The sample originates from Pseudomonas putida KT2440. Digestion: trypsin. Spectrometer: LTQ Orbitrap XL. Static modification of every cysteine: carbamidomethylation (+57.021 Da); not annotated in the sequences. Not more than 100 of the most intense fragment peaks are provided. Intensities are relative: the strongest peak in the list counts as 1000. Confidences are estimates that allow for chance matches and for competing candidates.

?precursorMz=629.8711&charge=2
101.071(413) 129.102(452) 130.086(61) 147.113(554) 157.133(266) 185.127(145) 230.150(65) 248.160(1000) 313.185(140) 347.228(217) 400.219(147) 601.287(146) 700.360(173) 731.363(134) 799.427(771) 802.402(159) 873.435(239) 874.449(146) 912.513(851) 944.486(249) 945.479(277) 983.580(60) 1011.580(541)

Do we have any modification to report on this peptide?
Nope.

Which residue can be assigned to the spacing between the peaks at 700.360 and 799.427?
Here the gap is 99.067, a match for valine (V) with its residue mass of 99.068.

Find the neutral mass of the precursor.
1257.728 Da [(m/z − 1.00728) × 2].

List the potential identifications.
RTDLDVVLVTK
Confidence: 0.99
Other possibilities: none

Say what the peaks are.
129.102 y1-H2O, 130.086 y1-NH3, 147.113 y1, 230.150 y2-H2O, 248.160 y2, 347.228 y3, 400.219 b7²⁺, 601.287 b5, 700.360 b6, 799.427 b7, 912.513 b8, 983.580 y9-H2O, 1011.580 b9
Probably mixed in: ALQAAADALDAAR [z=2] - 185.127 b2, 313.185 b3, 731.363 y7, 802.402 y8, 873.435 y9